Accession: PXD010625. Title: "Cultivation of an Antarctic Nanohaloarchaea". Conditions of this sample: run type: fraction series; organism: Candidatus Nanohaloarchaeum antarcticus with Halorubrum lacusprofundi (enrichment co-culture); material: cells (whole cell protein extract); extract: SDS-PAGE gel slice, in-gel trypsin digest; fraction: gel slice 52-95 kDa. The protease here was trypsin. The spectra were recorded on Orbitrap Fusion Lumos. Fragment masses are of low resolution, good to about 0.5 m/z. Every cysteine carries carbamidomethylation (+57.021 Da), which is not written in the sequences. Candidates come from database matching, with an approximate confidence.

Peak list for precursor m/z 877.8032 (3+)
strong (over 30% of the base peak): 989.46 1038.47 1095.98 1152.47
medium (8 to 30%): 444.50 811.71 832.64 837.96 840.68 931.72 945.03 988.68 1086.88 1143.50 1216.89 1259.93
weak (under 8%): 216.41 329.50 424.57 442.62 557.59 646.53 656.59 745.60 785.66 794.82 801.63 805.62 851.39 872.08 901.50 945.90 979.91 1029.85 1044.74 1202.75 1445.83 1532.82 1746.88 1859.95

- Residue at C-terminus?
  The residue is arginine (R).

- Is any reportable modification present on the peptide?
  The answer is no.

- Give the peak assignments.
  y4	444.50
y6 +SD	646.53
y7 +V	745.60
y8 +S	832.64
y9 +V	931.72
y10 +I	1044.74
y12 +GT	1202.75
y14 +NE	1445.83
y15²⁺ +R	801.63
y17²⁺ +EA	901.50
y18²⁺ +S	945.03
y19²⁺ +S	988.68
y20²⁺ +V	1038.47
y21²⁺ +D	1095.98
y22²⁺ +L	1152.47
y24²⁺ +SK	1259.93
b3 +ISK	329.50
b4 +L	442.62
b5 +D	557.59
b6 +V	656.59
b15²⁺	794.82
b16²⁺ +I	851.39
y19-H2O²⁺	979.91
y21-H2O²⁺	1086.88
y22-H2O²⁺	1143.50
b4-H2O	424.57
b15-H2O²⁺	785.66
precursor-H2O³⁺	872.08

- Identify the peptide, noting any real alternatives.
  ISKLDVSSEARNEGTIVSVSDGIVR
Assignment confidence: confident
Alternatives: -

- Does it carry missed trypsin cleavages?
  2 skipped, after K3 and R11.